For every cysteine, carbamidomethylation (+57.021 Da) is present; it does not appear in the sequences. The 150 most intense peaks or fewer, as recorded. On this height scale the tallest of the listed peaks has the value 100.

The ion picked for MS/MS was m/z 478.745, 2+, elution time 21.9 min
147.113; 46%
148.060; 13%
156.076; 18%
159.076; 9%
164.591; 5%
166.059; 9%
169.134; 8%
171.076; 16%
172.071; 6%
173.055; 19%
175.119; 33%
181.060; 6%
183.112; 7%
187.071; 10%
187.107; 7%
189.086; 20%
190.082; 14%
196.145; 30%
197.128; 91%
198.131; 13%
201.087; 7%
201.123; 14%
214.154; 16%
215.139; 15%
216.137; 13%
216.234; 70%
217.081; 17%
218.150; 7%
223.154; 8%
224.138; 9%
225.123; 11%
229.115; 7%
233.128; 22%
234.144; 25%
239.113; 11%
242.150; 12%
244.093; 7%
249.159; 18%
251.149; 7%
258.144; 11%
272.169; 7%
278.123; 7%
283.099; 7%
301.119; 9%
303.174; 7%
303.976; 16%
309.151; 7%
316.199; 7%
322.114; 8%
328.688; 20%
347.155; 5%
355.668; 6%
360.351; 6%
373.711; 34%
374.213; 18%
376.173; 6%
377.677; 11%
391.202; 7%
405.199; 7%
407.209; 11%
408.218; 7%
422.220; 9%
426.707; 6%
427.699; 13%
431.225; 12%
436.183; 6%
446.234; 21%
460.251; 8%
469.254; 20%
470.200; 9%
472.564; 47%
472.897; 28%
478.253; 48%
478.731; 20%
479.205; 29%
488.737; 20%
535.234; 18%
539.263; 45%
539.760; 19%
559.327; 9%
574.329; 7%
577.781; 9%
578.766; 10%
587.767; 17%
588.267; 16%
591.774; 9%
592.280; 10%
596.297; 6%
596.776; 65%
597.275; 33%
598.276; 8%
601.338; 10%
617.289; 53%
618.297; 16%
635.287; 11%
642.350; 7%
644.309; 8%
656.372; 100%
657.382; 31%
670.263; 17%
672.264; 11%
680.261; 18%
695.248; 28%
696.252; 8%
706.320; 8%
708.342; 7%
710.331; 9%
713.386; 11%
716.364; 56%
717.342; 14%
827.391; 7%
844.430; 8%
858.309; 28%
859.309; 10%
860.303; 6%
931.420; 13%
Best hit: DGQPLSSPR, probability 0.90
Calculated monoisotopic mass: 955.4723 Da; Intensity explained: 11%; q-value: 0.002; Species: Bos taurus; Measured neutral mass: 955.475 Da; Order taken from the database: D1-G2
Explained peaks: 175.119 y1, 272.169 y2, 446.234 y4, 559.327 y5, 656.372 y6, 328.688 y6^2, 173.055 b2, 283.099 b3-H2O

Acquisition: Material from Bos taurus was analysed. Sample details: material: testes parenchyma. The digest was prepared with trypsin. Recorded with HCD fragmentation (instrument: Q Exactive).